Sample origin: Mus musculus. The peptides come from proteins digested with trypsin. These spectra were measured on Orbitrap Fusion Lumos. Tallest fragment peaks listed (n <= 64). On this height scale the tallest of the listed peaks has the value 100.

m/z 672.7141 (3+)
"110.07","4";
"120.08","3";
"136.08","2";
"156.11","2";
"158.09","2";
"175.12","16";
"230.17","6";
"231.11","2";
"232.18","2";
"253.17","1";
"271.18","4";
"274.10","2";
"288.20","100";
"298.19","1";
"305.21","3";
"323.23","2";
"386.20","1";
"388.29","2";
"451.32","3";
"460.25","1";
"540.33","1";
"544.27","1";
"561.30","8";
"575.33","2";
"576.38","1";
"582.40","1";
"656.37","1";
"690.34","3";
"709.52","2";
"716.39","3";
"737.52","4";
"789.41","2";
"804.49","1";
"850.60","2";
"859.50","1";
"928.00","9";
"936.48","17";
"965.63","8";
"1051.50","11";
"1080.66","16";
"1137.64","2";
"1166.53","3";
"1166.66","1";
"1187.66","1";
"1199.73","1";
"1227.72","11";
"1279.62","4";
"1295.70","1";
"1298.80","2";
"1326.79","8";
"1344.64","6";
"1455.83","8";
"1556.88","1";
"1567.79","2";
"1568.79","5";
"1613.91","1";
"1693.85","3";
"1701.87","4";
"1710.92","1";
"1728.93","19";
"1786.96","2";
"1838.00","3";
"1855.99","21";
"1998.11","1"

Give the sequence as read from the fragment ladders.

With m/z 672.7141 and charge 3+, the precursor has a neutral mass of 2015.120 Da.

The y series is read from the C-terminus and starts from water plus a proton (19.018):
y1 175.12: +156.10 = R
y2 288.20: +113.08 = L/I
y4 460.25: +172.05 = maybe D + G; order not shown
y5 561.30: +101.05 = T
y6 690.34: +129.04 = E
y7 789.41: +99.07 = V
y8 936.48: +147.07 = F
y9 1051.50: +115.02 = D
y10 1166.53: +115.03 = D
y11 1279.62: +113.09 = L/I
Last y -> MH+ (whole peptide): 736.51 = K(+304.21) with the terminal +304.21

b ladder from the N-terminus, baseline proton = 1.007:
b1 737.52: +736.51 = K(+304.21) with the terminal +304.21
b2 850.60: +113.08 = L/I
b3 965.63: +115.03 = D
b4 1080.66: +115.03 = D
b5 1227.72: +147.06 = F
b6 1326.79: +99.07 = V
b7 1455.83: +129.04 = E
b8 1556.88: +101.05 = T
b9 1613.91: +57.03 = G
b10 1728.93: +115.02 = D
End of the b ladder to MH+ - H2O: 269.19 = maybe L/I + R; order not shown

[TMTpro]-K[TMTpro]LDDFVETGDIR matches; calculated mass 2015.118 Da. Caveat: nothing in these steps tells L from I.

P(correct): 0.99
Annotation:
  175.12 y1
  288.20 y2
  460.25 y4
  561.30 y5
  690.34 y6
  789.41 y7
  936.48 y8
  1051.50 y9
  1166.53 y10
  1279.62 y11
  737.52 b1
  850.60 b2
  965.63 b3
  1080.66 b4
  1227.72 b5
  1326.79 b6
  1455.83 b7
  1556.88 b8
  1613.91 b9
  1728.93 b10
  158.09 y1-NH3
  271.18 y2-NH3
  386.20 y3-NH3
  544.27 y5-NH3
  1710.92 b10-H2O
  709.52 a1
  1199.73 a5
  1298.80 a6
  274.10 TGD internal
  120.08 immonium F
  305.21 whole tag